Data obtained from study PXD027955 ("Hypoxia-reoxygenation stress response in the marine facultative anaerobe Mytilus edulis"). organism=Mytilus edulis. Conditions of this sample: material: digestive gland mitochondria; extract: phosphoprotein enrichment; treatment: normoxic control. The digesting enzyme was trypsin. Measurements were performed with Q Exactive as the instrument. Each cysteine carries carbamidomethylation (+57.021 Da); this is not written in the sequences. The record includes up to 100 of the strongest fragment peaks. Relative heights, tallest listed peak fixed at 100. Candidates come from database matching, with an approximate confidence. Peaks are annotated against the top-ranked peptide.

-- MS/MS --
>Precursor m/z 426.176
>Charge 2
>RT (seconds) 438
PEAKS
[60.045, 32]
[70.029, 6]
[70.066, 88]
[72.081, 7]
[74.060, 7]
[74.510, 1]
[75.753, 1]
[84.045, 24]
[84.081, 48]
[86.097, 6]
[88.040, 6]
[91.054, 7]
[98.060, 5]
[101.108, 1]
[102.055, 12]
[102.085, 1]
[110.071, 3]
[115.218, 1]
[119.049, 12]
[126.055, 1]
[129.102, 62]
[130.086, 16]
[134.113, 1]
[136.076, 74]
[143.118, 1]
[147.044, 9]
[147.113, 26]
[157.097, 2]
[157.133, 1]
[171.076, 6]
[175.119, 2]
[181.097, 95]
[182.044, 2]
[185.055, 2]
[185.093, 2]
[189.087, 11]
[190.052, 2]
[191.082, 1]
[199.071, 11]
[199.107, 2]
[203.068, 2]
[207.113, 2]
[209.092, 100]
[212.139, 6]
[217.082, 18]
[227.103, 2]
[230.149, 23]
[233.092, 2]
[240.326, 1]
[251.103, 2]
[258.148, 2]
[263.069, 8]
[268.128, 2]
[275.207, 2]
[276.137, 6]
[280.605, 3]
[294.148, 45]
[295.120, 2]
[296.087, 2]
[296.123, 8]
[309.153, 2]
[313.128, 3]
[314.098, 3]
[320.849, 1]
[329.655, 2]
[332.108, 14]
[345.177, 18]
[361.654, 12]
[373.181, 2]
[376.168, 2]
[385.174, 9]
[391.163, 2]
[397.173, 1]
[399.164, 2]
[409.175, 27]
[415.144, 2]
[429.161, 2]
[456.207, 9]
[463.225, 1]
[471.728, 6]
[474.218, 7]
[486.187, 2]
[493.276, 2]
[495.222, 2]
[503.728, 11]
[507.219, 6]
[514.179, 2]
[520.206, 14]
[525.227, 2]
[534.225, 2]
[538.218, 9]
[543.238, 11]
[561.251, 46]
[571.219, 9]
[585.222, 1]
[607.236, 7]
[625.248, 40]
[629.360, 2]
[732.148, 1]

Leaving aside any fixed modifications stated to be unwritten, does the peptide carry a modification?
Yes. Modification list: oxidation on M6.

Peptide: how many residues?
Length: 7 residues.

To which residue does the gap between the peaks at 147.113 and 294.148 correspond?
Subtraction gives 147.035, which matches the residue mass of methionine (M) with oxidation (147.035).

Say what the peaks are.
147.113 -> y1 | 294.148 -> y2 | 409.175 -> y3 | 538.218 -> y4 | 625.248 -> y5 | 313.128 -> y5²⁺ | 361.654 -> y6²⁺ | 227.103 -> b2 | 129.102 -> y1-H2O | 130.086 -> y1-NH3 | 230.149 -> y2-CH4SO | 276.137 -> y2-H2O | 345.177 -> y3-CH4SO | 391.163 -> y3-H2O | 474.218 -> y4-CH4SO | 520.206 -> y4-H2O | 561.251 -> y5-CH4SO | 607.236 -> y5-H2O | 329.655 -> y6-CH4SO²⁺ | 209.092 -> b2-H2O | 296.123 -> b3-H2O | 102.055 -> a1 | 199.107 -> a2 | 314.098 -> int. SED-H2O | 332.108 -> int. SED | 429.161 -> int. PSED | 60.045 -> immonium S | 70.066 -> immonium P | 84.045 -> immonium E-H2O | 84.081 -> immonium K-NH3 | 88.040 -> immonium D | 101.108 -> immonium K

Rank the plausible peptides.
EPSEDM[+15.9949]K (prob. 99%)